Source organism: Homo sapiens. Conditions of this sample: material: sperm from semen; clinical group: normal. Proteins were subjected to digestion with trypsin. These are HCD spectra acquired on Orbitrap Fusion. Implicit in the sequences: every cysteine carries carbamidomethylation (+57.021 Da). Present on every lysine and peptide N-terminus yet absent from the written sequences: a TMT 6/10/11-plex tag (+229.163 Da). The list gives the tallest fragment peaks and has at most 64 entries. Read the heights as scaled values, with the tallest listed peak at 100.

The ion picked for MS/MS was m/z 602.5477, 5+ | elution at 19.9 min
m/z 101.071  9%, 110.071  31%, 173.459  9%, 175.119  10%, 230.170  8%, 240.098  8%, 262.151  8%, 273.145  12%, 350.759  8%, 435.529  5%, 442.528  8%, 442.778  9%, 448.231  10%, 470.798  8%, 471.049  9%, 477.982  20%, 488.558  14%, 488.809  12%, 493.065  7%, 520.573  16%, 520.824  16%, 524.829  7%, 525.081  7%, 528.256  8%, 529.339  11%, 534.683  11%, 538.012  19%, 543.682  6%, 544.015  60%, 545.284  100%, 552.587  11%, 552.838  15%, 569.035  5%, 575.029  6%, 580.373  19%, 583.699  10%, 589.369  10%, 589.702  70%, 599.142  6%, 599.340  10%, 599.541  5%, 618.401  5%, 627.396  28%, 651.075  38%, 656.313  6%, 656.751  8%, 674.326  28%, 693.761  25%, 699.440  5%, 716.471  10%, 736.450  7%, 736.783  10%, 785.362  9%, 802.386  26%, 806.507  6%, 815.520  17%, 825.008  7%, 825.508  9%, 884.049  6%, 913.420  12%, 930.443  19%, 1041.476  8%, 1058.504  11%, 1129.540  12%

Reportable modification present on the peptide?
No modification to report.

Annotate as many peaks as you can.
101.071 is imm(Q); 110.071 is imm(H); 175.119 is y1; 230.170 is tag ion; 262.151 is y2; 273.145 is y4^2; 350.759 is b2^2; 448.231 is y3; 477.982 is b6^3; 528.256 is y4-NH3; 544.015 is b8^3; 545.284 is y4; 589.702 is b9^3; 599.142 is precursor-NH3^5; 599.340 is precursor-NH3^5+i; 599.541 is precursor-NH3^5+2i; 627.396 is b10^3; 651.075 is b11^3; 656.313 is y5-H2O; 674.326 is y5; 693.761 is b12^3; 716.471 is b6^2; 736.450 is b13^3; 736.783 is b13^3+i; 785.362 is y6-NH3; 802.386 is y6; 806.507 is b8-H2O^2; 815.520 is b8^2; 884.049 is b9^2; 913.420 is y7-NH3; 930.443 is y7; 1041.476 is y8-NH3; 1058.504 is y8; 1129.540 is y9

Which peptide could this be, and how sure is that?
1) KLPYKNPTHLAQQQEPWSR | confident, 99%

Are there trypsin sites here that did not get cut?
2, after K1 and K5.

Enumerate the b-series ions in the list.
b2, b6, b8, b9, b10, b11, b12 and b13.

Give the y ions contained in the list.
y1, y2, y3, y4, y5, y6, y7, y8 and y9.